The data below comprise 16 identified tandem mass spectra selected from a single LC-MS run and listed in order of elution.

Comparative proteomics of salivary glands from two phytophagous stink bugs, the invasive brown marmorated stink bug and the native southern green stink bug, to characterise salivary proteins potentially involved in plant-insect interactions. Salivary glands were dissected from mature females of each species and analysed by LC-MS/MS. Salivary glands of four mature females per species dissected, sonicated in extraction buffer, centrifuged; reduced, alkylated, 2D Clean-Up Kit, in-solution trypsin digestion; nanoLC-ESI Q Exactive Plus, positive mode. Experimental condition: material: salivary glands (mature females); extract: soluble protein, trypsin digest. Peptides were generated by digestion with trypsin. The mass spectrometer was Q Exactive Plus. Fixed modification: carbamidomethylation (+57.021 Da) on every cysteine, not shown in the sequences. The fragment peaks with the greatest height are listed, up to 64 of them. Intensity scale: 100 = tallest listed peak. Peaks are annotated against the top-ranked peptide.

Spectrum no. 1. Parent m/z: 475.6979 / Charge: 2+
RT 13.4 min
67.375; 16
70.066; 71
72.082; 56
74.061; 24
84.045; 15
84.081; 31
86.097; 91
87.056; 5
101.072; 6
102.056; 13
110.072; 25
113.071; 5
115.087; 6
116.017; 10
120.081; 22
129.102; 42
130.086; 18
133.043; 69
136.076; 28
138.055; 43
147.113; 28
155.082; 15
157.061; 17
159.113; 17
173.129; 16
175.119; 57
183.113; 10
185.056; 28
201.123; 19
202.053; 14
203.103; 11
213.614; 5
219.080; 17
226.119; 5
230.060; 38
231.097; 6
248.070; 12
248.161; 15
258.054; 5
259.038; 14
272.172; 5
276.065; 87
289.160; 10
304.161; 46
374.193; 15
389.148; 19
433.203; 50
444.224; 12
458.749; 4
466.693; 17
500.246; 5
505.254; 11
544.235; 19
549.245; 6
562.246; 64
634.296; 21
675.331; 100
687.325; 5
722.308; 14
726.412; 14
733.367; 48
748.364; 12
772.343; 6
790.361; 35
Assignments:
175.119,y1 +R
304.161,y2 +E
433.203,y3 +E
562.246,y4 +E
675.331,y5 +L
790.361,y6 +D
276.065,b2 +CD
389.148,b3 +L
544.235,y4-H2O
772.343,y6-H2O
258.054,b2-H2O
133.043,a1
248.070,a2
466.693,prec-H2O 2+
84.045,E-H2O immonium
86.097,L/I immonium
102.056,E immonium
Potential peptides:
1) CDLEEER (confidence 99%)

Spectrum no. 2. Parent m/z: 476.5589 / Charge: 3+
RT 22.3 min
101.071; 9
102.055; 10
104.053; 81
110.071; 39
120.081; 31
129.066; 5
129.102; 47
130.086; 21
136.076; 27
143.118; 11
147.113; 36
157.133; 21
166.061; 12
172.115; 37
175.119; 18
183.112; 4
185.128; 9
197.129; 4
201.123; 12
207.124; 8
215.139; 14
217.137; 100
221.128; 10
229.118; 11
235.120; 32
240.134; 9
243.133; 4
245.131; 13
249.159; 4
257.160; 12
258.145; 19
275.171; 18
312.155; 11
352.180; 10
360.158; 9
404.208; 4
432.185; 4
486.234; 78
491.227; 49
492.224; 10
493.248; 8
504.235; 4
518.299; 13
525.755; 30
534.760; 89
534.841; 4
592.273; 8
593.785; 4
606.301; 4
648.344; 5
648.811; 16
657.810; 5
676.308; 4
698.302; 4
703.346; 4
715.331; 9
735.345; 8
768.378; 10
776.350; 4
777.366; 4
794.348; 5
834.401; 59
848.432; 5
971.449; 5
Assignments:
147.113,y1 +K
275.171,y2 +Q
834.401,y7
486.234,y8 2+ +H
534.760,y9 2+ +P
592.273,y10 2+ +D
648.811,y11 2+ +I
245.131,b2 +MI
360.158,b3 +D
129.102,y1-H2O
130.086,y1-NH3
257.160,y2-H2O
258.145,y2-NH3
525.755,y9-H2O 2+
217.137,a2
201.123,int. ID-CO
207.124,int. PH-CO
215.139,int. LE-CO
229.118,int. ID
235.120,int. PH
243.133,int. LE
101.071,Q immonium
102.055,E immonium
104.053,M immonium
110.071,H immonium
Potential peptides:
1) MIDPHGEMLEQK (confidence 99%)

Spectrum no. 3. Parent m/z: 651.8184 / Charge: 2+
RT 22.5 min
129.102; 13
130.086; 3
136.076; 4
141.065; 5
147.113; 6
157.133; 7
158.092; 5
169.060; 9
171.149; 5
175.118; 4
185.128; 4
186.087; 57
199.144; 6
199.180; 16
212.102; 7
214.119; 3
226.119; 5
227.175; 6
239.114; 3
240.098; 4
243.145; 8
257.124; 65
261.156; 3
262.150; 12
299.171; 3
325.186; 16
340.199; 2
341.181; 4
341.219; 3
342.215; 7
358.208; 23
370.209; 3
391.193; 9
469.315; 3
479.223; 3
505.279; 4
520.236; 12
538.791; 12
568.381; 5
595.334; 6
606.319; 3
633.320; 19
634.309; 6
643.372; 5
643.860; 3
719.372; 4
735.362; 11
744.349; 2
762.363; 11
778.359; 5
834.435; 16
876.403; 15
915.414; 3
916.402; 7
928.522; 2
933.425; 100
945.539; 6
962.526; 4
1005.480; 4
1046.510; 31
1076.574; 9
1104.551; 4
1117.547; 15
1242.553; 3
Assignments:
175.118,y1 +R
262.150,y2 +S
391.193,y3 +E
520.236,y4 +E
633.320,y5 +L
762.363,y6 +E
876.403,y7 +N
933.425,y8 +G
1046.510,y9 +L
1117.547,y10 +A
186.087,b2 +AN
257.124,b3 +A
370.209,b4 +L
744.349,y6-H2O
915.414,y8-H2O
916.402,y8-NH3
169.060,b2-NH3
239.114,b3-H2O
240.098,b3-NH3
158.092,a2
342.215,a4
157.133,int. AL-CO
185.128,int. AL
299.171,int. NAL
Potential peptides:
1) ANALGNELEESR (confidence 99%)

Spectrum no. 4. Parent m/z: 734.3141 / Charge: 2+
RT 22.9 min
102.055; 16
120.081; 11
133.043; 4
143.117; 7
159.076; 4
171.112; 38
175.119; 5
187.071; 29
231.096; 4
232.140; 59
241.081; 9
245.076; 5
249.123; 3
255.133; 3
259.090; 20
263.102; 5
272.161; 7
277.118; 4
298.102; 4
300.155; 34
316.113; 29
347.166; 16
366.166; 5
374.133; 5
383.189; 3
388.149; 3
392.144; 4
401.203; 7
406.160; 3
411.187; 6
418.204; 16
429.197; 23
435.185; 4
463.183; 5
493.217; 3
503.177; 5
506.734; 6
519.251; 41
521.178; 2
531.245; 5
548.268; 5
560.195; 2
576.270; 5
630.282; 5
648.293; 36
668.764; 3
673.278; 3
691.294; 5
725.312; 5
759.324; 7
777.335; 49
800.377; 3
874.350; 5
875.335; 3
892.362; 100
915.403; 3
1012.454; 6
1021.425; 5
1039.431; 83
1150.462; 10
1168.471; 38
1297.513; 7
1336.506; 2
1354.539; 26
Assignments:
175.119,y1 +R
232.140,y2 +G
347.166,y3 +D
418.204,y4 +A
519.251,y5 +T
648.293,y6 +E
777.335,y7 +E
892.362,y8 +D
1039.431,y9 +F
1168.471,y10 +E
1297.513,y11 +E
1354.539,y12 +G
171.112,b2 +LG
300.155,b3 +E
429.197,b4 +E
576.270,b5 +F
691.294,b6 +D
630.282,y6-H2O
759.324,y7-H2O
874.350,y8-H2O
875.335,y8-NH3
1021.425,y9-H2O
1150.462,y10-H2O
668.764,y12-H2O 2+
411.187,b4-H2O
673.278,b6-H2O
143.117,a2
272.161,a3
401.203,a4
548.268,a5
725.312,prec-H2O 2+
159.076,int. GE-CO
187.071,int. GE
231.096,int. ET
241.081,int. EE-H2O
245.076,int. DE
249.123,int. EF-CO
259.090,int. EE
263.102,int. FD
277.118,int. EF
298.102,int. GEE-H2O
316.113,int. GEE
374.133,int. EFD-H2O
388.149,int. EEF-H2O
392.144,int. EFD
406.160,int. EEF
463.183,int. GEEF
102.055,E immonium
120.081,F immonium
Potential peptides:
1) LGEEFDEETADGR (confidence 99%)

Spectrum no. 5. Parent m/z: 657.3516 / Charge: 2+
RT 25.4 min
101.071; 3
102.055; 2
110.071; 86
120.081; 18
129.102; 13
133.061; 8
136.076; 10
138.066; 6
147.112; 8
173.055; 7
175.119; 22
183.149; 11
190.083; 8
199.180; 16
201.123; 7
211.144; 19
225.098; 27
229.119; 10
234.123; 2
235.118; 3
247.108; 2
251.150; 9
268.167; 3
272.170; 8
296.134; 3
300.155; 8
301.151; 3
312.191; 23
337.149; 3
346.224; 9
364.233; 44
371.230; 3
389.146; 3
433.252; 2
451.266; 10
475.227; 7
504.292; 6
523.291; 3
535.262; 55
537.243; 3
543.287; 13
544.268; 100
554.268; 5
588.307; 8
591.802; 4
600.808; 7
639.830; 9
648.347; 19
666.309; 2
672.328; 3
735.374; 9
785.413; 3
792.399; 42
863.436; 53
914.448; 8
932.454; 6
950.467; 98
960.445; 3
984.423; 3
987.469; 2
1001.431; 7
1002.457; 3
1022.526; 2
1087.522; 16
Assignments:
175.119,y1 +R
475.227,y4 +AND
588.307,y5 +L
735.374,y6 +F
792.399,y7 +G
863.436,y8 +A
950.467,y9 +S
1087.522,y10 +H
544.268,y10 2+
600.808,y11 2+ +L
364.233,b3 +LLH
451.266,b4 +S
932.454,y9-H2O
535.262,y10-H2O 2+
591.802,y11-H2O 2+
346.224,b3-H2O
433.252,b4-H2O
504.292,b5-H2O
199.180,a2
648.347,prec-H2O 2+
225.098,int. HS
251.150,int. LH
296.134,int. HSA
110.071,H immonium
120.081,F immonium
Potential peptides:
1) LLHSAGFLANDR (confidence 99%)

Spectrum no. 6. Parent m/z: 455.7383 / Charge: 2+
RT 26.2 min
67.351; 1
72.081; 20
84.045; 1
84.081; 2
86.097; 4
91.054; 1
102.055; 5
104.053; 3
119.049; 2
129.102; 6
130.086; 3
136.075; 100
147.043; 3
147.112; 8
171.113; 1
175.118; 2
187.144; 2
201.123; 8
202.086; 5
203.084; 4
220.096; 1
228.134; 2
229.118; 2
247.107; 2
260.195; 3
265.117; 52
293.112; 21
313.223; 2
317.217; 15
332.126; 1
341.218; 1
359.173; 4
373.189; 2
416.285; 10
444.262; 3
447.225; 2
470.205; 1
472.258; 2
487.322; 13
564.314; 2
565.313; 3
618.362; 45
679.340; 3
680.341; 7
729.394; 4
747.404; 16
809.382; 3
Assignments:
147.112,y1 +K
260.195,y2 +L
317.217,y3 +G
416.285,y4 +V
487.322,y5 +A
618.362,y6 +M
747.404,y7 +E
293.112,b2 +YE
129.102,y1-H2O
130.086,y1-NH3
729.394,y7-H2O
265.117,a2
447.225,prec-NH3 2+
171.113,int. AV
203.084,int. MA
228.134,int. AVG
332.126,int. EMA
341.218,int. AVGL
359.173,int. MAVG
72.081,V immonium
84.045,E-H2O immonium
84.081,K-NH3 immonium
86.097,L/I immonium
102.055,E immonium
104.053,M immonium
136.075,Y immonium
Potential peptides:
1) YEMAVGLK (confidence 99%)

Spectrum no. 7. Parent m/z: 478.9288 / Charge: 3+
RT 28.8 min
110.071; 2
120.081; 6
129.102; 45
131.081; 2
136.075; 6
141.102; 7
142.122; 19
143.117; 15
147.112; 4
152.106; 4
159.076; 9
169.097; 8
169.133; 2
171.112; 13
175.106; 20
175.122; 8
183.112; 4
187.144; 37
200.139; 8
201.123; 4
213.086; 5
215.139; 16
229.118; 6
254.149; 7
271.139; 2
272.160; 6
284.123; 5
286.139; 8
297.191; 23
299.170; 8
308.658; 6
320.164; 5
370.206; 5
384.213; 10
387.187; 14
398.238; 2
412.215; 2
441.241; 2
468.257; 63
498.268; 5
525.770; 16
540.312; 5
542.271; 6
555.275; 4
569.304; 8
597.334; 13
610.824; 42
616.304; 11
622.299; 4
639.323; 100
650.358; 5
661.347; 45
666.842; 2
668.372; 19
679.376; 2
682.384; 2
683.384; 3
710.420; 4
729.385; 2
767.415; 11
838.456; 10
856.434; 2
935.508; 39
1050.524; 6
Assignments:
175.122,y1 +R
468.257,y8 2+
661.347,y12 2+
201.123,b2 +LS
597.334,b6
838.456,b8 +QL
935.508,b9 +P
183.112,b2-H2O
387.187,int. STTP
110.071,H immonium
Potential peptides:
1) LSTTPPQLPTHSR (confidence 95%)

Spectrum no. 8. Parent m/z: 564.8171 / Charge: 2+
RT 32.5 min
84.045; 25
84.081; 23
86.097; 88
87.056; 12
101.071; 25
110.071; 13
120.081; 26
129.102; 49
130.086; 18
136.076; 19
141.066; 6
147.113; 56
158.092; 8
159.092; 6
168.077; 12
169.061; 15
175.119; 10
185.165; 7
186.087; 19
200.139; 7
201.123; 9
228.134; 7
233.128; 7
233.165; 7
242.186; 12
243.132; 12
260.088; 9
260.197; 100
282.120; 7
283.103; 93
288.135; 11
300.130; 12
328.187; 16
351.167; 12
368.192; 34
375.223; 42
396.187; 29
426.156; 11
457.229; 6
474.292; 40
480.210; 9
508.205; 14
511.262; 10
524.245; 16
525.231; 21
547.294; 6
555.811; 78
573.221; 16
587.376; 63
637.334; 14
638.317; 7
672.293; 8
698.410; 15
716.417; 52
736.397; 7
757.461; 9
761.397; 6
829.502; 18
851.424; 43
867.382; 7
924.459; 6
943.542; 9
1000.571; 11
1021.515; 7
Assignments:
147.113,y1 +K
260.197,y2 +L
375.223,y3 +D
474.292,y4 +V
587.376,y5 +I
716.417,y6 +E
829.502,y7 +L
943.542,y8 +N
1000.571,y9 +G
186.087,b2 +QG
300.130,b3 +N
129.102,y1-H2O
130.086,y1-NH3
242.186,y2-H2O
698.410,y6-H2O
168.077,b2-H2O
169.061,b2-NH3
282.120,b3-H2O
283.103,b3-NH3
396.187,b4-NH3
524.245,b5-H2O
525.231,b5-NH3
637.334,b6-H2O
638.317,b6-NH3
736.397,b7-H2O
851.424,b8-H2O
101.071,a1
158.092,a2
555.811,prec-H2O 2+
200.139,int. NL-CO
228.134,int. NL
243.132,int. LE
328.187,int. IVD
457.229,int. EIVD
84.045,E-H2O immonium
84.081,K-NH3 immonium
86.097,L/I immonium
87.056,N immonium
Potential peptides:
1) QGNLEIVDLK (confidence 99%)

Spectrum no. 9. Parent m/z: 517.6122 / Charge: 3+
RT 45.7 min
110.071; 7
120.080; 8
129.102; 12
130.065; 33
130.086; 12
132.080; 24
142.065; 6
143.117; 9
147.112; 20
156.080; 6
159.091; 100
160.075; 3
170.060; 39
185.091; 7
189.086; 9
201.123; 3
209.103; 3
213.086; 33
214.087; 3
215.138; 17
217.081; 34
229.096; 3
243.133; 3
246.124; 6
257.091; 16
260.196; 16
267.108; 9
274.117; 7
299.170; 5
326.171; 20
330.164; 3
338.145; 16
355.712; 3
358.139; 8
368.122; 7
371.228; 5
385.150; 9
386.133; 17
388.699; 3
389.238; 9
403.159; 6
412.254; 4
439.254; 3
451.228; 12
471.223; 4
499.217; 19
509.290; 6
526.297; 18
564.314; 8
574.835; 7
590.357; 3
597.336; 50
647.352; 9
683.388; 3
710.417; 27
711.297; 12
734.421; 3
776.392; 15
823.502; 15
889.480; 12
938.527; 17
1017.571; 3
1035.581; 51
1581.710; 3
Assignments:
147.112,y1 +K
260.196,y2 +I
389.238,y3 +E
526.297,y4 +H
597.336,y5 +A
299.170,y5 2+
710.417,y6 +L
355.712,y6 2+
823.502,y7 +L
412.254,y7 2+
938.527,y8 +D
1035.581,y9 +P
574.835,y10 2+ +I
274.117,b2 +WS
403.159,b3 +E
129.102,y1-H2O
130.086,y1-NH3
371.228,y3-H2O
1017.571,y9-H2O
509.290,y9-H2O 2+
385.150,b3-H2O
246.124,a2
185.091,int. PD-CO
189.086,int. SE-CO
209.103,int. AH
213.086,int. PD
215.138,int. EI-CO
217.081,int. SE
243.133,int. EI
267.108,int. HE
326.171,int. IPD
330.164,int. SEI
338.145,int. AHE
439.254,int. IPDL
451.228,int. LAHE
647.352,int. PDLLAH
110.071,H immonium
159.091,W immonium
Potential peptides:
1) WSEIPDLLAHEIK (confidence 99%)

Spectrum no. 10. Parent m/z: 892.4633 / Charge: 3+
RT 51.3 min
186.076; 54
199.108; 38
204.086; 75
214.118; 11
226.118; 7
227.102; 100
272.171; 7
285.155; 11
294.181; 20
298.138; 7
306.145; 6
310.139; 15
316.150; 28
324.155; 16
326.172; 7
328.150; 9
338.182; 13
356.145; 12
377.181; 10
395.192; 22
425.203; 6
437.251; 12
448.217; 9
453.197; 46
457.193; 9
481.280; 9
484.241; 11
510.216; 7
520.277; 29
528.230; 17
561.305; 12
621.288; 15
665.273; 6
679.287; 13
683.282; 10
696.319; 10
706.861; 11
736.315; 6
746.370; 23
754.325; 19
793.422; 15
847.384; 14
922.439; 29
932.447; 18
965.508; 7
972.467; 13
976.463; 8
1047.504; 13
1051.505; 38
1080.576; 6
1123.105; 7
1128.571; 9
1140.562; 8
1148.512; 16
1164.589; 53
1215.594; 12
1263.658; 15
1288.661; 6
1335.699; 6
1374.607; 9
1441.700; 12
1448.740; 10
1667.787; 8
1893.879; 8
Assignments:
338.182,y2 +YR
437.251,y3 +V
793.422,y6 +NEI
1051.505,y8 +EE
1164.589,y9 +I
1263.658,y10 +V
1448.740,y12 +NA
214.118,b3 +AAA
377.181,b4 +Y
448.217,b5 +A
561.305,b6 +L
932.447,b9 +QDQ
1128.571,b11 +PV
285.155,int. VNA
306.145,int. AAY
481.280,int. PVVNA
Potential peptides:
1) AAAYALQDQPVVNAVIEENEIVYR (confidence 99%)

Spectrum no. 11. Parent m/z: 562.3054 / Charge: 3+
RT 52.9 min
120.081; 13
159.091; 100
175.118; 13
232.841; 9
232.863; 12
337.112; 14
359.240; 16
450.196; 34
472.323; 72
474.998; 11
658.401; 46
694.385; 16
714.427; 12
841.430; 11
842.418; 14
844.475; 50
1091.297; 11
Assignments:
175.118,y1 +R
359.240,y3 +LA
472.323,y4 +L
658.401,y5 +W
844.475,y6 +W
694.385,b7
841.430,b8 +M(+15.99)
159.091,W immonium
Potential peptides:
1) SVHSIGLM(+15.99)WWLLAR (confidence 90%)

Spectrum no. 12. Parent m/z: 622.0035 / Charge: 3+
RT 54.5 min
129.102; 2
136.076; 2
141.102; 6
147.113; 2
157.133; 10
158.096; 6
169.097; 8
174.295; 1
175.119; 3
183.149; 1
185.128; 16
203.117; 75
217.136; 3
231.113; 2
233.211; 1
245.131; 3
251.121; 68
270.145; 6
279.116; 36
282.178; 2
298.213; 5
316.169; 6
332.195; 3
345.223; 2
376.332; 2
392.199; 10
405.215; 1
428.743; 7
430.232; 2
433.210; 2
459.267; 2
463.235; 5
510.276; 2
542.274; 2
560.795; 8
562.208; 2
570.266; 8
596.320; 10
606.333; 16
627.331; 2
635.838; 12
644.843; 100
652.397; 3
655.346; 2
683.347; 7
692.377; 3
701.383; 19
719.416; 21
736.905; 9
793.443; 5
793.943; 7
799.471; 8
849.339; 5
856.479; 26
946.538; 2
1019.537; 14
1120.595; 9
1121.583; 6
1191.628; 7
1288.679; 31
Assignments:
175.119,y1 +R
345.223,y3 +GI
459.267,y4 +N
606.333,y5 +F
719.416,y6 +I
856.479,y7 +H
428.743,y7 2+
1019.537,y8 +Y
510.276,y8 2+
1120.595,y9 +T
560.795,y9 2+
1191.628,y10 +A
596.320,y10 2+
1288.679,y11 +P
644.843,y11 2+
701.383,y12 2+ +L
736.905,y13 2+ +A
793.443,y14 2+ +L
279.116,b2 +FM
392.199,b3 +L
463.235,b4 +A
635.838,y11-H2O 2+
692.377,y12-H2O 2+
251.121,a2
141.102,int. PA-CO
157.133,int. LA-CO
169.097,int. PA
185.128,int. LA
217.136,int. ML-CO
245.131,int. ML
270.145,int. PAT
282.178,int. ALP
298.213,int. LAL
316.169,int. MLA
433.210,int. PATY
570.266,int. PATYH
683.347,int. PATYHI
136.076,Y immonium
793.943,y14 2+ isotope
Potential peptides:
1) FMLALPATYHIFNGIR (confidence 99%)

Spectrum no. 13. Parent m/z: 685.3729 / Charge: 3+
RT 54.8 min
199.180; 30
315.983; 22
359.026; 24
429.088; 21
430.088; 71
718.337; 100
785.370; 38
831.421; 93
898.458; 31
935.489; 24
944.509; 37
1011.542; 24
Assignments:
718.337,y6
831.421,y7 +I
944.509,y8 +L
785.370,b7
898.458,b8 +L
1011.542,b9 +L
199.180,a2
Potential peptides:
1) LLADQEDLLVLIADQEQK (confidence 90%)

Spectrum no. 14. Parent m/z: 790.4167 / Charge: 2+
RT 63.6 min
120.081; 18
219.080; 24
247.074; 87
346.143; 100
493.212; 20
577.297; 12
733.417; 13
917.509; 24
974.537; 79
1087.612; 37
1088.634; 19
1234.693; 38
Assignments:
577.297,y5
917.509,y9
974.537,y10 +G
1087.612,y11 +I
1234.693,y12 +F
247.074,b2 +DM
346.143,b3 +V
493.212,b4 +F
219.080,a2
120.081,F immonium
Potential peptides:
1) DMVFIGGAVLAEVMK (confidence 90%)

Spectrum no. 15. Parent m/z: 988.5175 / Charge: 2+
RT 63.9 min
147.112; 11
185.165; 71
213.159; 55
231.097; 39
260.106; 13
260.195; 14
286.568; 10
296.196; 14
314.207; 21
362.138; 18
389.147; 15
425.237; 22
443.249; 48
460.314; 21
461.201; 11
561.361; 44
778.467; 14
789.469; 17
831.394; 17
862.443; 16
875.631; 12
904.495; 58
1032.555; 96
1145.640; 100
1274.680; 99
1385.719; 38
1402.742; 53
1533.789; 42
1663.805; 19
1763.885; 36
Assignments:
147.112,y1 +K
260.195,y2 +L
460.314,y4 +SL
561.361,y5 +T
789.469,y7 +EV
904.495,y8 +D
1032.555,y9 +Q
1145.640,y10 +L
1274.680,y11 +E
1402.742,y12 +Q
1533.789,y13 +M
1763.885,y15 +TE
213.159,b2 +VI
314.207,b3 +T
443.249,b4 +E
831.394,b7 +MQE
1385.719,y12-NH3
296.196,b3-H2O
425.237,b4-H2O
185.165,a2
231.097,int. TE
260.106,int. MQ
362.138,int. TEM
389.147,int. EMQ
Potential peptides:
1) VITEMQELQDEVTSLLK (confidence 99%)

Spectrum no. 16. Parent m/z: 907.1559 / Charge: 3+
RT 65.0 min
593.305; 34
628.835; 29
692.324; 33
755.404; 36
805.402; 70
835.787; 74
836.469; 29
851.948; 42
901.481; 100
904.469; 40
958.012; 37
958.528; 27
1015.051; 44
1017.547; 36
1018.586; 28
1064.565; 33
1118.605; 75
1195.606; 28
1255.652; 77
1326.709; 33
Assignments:
692.324,y7
805.402,y8 +L
904.469,y9 +V
1017.547,y10 +I
1118.605,y11 +T
1255.652,y12 +H
1326.709,y13 +A
835.787,y25 3+
593.305,b6
1195.606,b12
851.948,b17 2+
958.012,b19 2+ +IV
901.481,prec-NH3 3+
Potential peptides:
1) VDLGAHVDGFIAVVAHTIVLGASESNK (confidence 90%)